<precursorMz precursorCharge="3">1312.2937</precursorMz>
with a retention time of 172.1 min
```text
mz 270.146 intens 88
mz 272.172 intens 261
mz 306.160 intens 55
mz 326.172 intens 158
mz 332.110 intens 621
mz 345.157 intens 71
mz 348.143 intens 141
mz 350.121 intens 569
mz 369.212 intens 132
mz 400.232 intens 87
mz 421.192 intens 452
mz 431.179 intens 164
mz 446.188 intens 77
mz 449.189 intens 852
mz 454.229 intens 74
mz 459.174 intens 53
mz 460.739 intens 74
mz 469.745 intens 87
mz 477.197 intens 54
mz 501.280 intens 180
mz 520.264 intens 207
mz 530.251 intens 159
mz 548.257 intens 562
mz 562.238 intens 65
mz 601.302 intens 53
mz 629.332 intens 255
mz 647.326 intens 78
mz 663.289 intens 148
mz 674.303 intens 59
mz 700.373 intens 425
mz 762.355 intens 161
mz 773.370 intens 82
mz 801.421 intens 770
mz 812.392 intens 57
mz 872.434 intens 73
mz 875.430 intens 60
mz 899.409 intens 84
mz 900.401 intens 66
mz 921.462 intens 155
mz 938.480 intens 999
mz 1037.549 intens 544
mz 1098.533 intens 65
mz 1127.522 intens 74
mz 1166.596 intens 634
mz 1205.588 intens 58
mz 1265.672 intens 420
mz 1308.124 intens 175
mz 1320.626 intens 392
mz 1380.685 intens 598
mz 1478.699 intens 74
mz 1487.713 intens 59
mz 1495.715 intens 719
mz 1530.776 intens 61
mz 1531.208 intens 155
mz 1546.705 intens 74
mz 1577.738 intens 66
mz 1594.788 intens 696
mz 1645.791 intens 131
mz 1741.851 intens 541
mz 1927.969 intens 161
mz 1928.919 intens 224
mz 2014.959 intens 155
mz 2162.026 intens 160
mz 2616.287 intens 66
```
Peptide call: VTC(mmts)VVVDISKDDPEVQFSWFVDDVEVHTAQTQPR
Posterior probability: 0.99
Not ruled out: -
Modified residues: methylthio (MMTS) blocking on C3 | Backbone bonds with an ion: 26 of 33 | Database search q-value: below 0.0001 | Neutral mass: 3933.859 Da | Residues the ladder does not order: V1-C3, S9-D11, P13-E14, S18-W19, P33-R34
Assigned peaks: y(2) 272.172, internal-PEV 326.172, b(3)-18 332.110, internal-C(mmts)VV 348.143, b(3) 350.121, y(3) 400.232, a(4) 421.192, b(4)-18 431.179, internal-SKDD 446.188, b(4) 449.189, internal-PEVQ 454.229, internal-DDVE 459.174, y(8)-18^2 460.739, y(8)^2 469.745, internal-FVDD 477.197, y(4) 501.280, a(5) 520.264, b(5)-18 530.251, b(5) 548.257, internal-PEVQF 601.302, y(5) 629.332, b(6) 647.326, y(6) 700.373, b(7) 762.355, y(7) 801.421, b(8) 875.430, y(8)-17 921.462, y(8) 938.480, y(9) 1037.549, y(10) 1166.596, b(11) 1205.588, y(11) 1265.672, y(22)^2 1308.124, b(12) 1320.626, y(12) 1380.685, y(13)-17 1478.699, y(13) 1495.715, b(14) 1546.705, y(14)-17 1577.738, y(14) 1594.788, b(15) 1645.791, y(15) 1741.851, y(17) 2014.959, y(18) 2162.026

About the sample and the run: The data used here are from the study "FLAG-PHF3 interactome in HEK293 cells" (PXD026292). The sample derives from Homo sapiens. The proteins were cleaved with trypsin. Fragmentation: HCD; instrument: Q Exactive.